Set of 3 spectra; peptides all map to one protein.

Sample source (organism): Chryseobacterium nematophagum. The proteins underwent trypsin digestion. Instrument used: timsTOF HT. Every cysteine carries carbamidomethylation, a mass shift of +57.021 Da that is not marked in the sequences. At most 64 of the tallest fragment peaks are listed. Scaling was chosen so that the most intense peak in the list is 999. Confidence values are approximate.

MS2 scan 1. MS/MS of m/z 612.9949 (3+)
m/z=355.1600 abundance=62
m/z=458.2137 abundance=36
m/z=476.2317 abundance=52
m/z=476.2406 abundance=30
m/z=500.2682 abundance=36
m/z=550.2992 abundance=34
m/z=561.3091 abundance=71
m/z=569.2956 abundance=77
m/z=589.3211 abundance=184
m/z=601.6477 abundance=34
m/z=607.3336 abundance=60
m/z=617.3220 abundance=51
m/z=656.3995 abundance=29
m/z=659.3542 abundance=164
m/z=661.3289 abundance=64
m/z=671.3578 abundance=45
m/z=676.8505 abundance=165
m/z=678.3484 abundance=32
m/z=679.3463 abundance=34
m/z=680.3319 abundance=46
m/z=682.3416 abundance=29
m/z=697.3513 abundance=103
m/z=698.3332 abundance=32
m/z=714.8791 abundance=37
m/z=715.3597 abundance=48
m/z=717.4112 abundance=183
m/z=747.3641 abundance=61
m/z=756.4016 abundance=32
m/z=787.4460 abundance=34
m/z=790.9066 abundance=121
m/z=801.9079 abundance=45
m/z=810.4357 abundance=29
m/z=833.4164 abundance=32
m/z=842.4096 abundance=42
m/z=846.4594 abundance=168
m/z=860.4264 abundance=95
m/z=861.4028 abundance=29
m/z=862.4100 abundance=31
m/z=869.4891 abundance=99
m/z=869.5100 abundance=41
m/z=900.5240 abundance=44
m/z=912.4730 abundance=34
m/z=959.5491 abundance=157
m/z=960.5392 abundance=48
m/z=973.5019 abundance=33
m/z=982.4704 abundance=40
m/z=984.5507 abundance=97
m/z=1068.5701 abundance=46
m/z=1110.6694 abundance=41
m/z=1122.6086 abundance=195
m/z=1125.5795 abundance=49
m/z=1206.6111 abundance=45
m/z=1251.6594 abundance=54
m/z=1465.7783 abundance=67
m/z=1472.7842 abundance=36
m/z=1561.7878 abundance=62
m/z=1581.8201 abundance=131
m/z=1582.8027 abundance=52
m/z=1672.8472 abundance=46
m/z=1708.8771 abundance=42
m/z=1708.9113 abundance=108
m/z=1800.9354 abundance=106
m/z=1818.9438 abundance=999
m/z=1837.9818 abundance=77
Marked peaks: 476.2317 [y4] | 589.3211 [y5 +L] | 717.4112 [y6 +K] | 846.4594 [y7 +E] | 959.5491 [y8 +L] | 1122.6086 [y9 +Y] | 1251.6594 [y10 +E] | 676.8505 [y11++ +T] | 1465.7783 [y12 +L] | 790.9066 [y13++ +D] | 1708.9113 [y14 +K] | 715.3597 [b6] | 617.3220 [y10-H2O++] | 355.1600 [b3-NH3] | 569.2956 [b5-NH3] | 697.3513 [b6-H2O] | 698.3332 [b6-NH3] | 860.4264 [b7-H2O] | 861.4028 [b7-NH3] | 973.5019 [b8-H2O] | 1472.7842 [b12-H2O] | 801.9079 [b13-NH3++] | 1672.8472 [b14-H2O] | 862.4100 [b7-NH3 isotope]
Leading candidate: QKDLTEYLEKLEEAK
How sure: confident
Alternative assignments: nothing close

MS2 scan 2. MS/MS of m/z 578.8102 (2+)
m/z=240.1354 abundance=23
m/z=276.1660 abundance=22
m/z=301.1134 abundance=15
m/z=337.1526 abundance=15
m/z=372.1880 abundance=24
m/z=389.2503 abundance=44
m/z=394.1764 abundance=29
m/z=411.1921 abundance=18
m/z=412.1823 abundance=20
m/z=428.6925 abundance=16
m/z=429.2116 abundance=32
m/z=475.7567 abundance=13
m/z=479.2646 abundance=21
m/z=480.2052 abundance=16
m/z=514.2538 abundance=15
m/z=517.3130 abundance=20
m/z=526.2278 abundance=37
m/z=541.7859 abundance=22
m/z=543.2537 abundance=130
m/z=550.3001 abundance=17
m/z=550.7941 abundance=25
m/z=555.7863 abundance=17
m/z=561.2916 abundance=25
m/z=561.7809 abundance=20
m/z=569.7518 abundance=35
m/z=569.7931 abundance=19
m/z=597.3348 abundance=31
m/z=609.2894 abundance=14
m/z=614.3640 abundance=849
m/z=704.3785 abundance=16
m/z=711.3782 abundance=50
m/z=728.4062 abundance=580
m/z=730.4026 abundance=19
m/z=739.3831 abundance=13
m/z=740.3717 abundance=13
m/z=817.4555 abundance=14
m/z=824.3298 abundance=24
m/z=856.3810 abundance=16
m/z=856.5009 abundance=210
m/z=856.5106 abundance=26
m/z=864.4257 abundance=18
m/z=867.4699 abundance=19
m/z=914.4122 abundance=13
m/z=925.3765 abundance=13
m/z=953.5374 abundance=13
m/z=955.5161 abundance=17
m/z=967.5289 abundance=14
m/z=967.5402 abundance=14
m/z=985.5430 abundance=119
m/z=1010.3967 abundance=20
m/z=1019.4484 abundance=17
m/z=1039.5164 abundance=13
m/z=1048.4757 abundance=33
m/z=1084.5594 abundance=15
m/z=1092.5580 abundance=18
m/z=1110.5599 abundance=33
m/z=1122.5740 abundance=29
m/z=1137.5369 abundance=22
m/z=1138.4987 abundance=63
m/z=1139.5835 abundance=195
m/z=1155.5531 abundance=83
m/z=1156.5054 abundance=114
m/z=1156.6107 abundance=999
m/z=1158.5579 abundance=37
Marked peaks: 276.1660 [y2 +TR] | 389.2503 [y3 +L] | 517.3130 [y4 +Q] | 614.3640 [y5 +P] | 728.4062 [y6 +N] | 856.5009 [y7 +K] | 985.5430 [y8 +E] | 550.3001 [y9++ +N] | 301.1134 [b3 +GNE] | 429.2116 [b4 +K] | 543.2537 [b5 +N] | 597.3348 [y5-NH3] | 711.3782 [y6-NH3] | 967.5289 [y8-H2O] | 541.7859 [y9-NH3++] | 411.1921 [b4-H2O] | 412.1823 [b4-NH3] | 526.2278 [b5-NH3] | 864.4257 [b8-NH3] | 569.7931 [parent-H2O++] | 1156.6107 [parent] | 372.1880 [internal NEK]
Leading candidate: GNEKNPQLTR
How sure: confident
Alternative assignments: nothing close

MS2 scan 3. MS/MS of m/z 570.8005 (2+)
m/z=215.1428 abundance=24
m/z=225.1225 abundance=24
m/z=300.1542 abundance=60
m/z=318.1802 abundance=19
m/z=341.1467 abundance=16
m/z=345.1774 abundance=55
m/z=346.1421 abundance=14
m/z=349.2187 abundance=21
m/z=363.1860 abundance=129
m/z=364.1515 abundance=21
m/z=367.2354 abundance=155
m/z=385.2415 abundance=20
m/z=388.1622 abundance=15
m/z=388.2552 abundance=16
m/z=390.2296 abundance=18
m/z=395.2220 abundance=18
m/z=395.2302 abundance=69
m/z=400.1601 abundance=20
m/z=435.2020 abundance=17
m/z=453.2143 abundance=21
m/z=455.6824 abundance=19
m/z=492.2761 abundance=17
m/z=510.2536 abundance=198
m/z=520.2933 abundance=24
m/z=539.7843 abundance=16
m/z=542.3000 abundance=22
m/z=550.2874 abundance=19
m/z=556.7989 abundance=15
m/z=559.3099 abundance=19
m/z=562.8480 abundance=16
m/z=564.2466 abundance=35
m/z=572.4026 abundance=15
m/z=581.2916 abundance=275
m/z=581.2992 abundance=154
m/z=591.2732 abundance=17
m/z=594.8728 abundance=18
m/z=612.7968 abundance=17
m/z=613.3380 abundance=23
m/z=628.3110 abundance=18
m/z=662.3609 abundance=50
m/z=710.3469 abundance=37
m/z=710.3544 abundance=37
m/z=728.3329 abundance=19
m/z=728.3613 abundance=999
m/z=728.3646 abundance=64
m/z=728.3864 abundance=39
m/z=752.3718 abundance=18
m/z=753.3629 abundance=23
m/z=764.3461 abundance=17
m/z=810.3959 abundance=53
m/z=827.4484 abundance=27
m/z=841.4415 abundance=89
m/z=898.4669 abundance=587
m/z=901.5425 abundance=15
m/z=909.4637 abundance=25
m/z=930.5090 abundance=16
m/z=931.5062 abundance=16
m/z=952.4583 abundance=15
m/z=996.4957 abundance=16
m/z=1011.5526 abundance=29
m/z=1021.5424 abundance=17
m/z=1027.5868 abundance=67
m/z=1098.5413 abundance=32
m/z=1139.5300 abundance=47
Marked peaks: 363.1860 [y3 +SEK] | 510.2536 [y4 +F] | 581.2916 [y5 +A] | 728.3613 [y6 +F] | 841.4415 [y7 +I] | 898.4669 [y8 +G] | 1011.5526 [y9 +L] | 300.1542 [b3 +ELG] | 345.1774 [y3-H2O] | 710.3544 [y6-H2O] | 225.1225 [b2-H2O] | 395.2302 [b4-H2O] | 542.3000 [b5-H2O] | 613.3380 [b6-H2O] | 318.1802 [internal GIF] | 364.1515 [internal FSE] | 453.2143 [internal FAFS]
Leading candidate: ELGIFAFSEK
How sure: confident
Alternative assignments: nothing close

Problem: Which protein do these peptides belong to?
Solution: Threonine--tRNA ligase (thrS, A0A3M7LC46).

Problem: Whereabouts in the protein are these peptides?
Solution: GNEKNPQLTR (205-214), QKDLTEYLEKLEEAK (223-237), ELGIFAFSEK (247-256).

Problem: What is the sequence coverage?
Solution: Sequence coverage: 35/639 residues, 5%.